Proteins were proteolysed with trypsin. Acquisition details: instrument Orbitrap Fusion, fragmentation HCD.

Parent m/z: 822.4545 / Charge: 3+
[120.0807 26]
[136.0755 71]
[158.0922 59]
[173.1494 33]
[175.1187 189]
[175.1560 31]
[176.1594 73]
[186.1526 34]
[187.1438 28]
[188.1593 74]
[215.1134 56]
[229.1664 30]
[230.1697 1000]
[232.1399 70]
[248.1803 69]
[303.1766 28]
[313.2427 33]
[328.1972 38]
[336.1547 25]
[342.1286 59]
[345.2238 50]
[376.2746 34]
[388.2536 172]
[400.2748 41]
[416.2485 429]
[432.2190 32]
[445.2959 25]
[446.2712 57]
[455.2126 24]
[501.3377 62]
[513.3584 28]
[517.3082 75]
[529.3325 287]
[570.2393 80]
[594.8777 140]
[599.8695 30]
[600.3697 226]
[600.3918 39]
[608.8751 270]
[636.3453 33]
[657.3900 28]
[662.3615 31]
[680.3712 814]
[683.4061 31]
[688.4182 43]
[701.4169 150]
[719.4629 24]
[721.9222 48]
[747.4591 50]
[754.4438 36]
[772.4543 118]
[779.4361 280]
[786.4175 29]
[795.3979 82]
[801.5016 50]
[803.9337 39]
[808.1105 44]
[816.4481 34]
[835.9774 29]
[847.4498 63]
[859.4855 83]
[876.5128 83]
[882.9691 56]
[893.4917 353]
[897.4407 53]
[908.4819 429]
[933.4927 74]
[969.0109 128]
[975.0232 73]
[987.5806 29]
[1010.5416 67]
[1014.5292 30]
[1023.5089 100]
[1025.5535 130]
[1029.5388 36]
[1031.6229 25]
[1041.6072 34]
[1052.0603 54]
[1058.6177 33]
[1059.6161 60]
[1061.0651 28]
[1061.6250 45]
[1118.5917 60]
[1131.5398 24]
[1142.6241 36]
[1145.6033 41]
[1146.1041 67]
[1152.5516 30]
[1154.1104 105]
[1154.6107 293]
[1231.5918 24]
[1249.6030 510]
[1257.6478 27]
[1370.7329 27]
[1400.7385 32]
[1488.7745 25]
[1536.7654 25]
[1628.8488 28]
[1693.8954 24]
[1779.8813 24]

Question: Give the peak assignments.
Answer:
y1 +R: 175.1187
y2 +G: 232.1399
y3 +I: 345.2238
y4 +T: 446.2712
y5 +A: 517.3082
y6 +Y: 680.3712
y7 +D: 795.3979
y8 +I: 908.4819
y9 +D: 1023.5089
y10 +E: 1152.5516
y11 +P: 1249.6030
y12^2 +K[+229.1629]: 803.9337
y13 +S: 1693.8954
y13^2: 847.4498
y14^2 +A: 882.9691
y15^2 +T: 933.4927
y16^2 +A: 969.0109
y17^2 +L: 1025.5535
b1 +[+229.1629]-W: 416.2485
b2 +L: 529.3325
b3 +A: 600.3697
b4 +T: 701.4169
b5 +A: 772.4543
b6 +S: 859.4855
b7^2 +K[+229.1629]: 608.8751
b9^2 +PE: 721.9222
b10^2 +D: 779.4361
b11^2 +I: 835.9774
b12^2 +D: 893.4917
b13^2 +Y: 975.0232
b14^2 +A: 1010.5416
b15^2 +T: 1061.0651
y1-NH3: 158.0922
y2-NH3: 215.1134
y3-NH3: 328.1972
y6-H2O: 662.3615
y11-H2O: 1231.5918
b4-H2O: 683.4061
b5-H2O: 754.4438
b7-H2O^2: 599.8695
b15-H2O^2: 1052.0603
a1: 388.2536
a2: 501.3377
parent-H2O^3: 816.4481
internal-YAT: 336.1547
internal-PED: 342.1286
internal-SK[+229.1629]: 445.2959
internal-PEDI: 455.2126
internal-PEDID: 570.2393
imm. Y: 136.0755
cleaved tag: 230.1697

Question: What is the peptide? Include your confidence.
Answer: {"[+229.1629]-WLATASK[+229.1629]PEDIDYATIGR": "99%"}

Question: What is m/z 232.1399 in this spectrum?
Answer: m/z 232.1399 is due to y2, that is, the last 2 residues (GR), charge 1+.

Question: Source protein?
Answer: Uncharacterized protein, isoform B (Dmel\CG12355, A8JNT1), residues 42 to 59.

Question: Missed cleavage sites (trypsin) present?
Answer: The peptide contains none.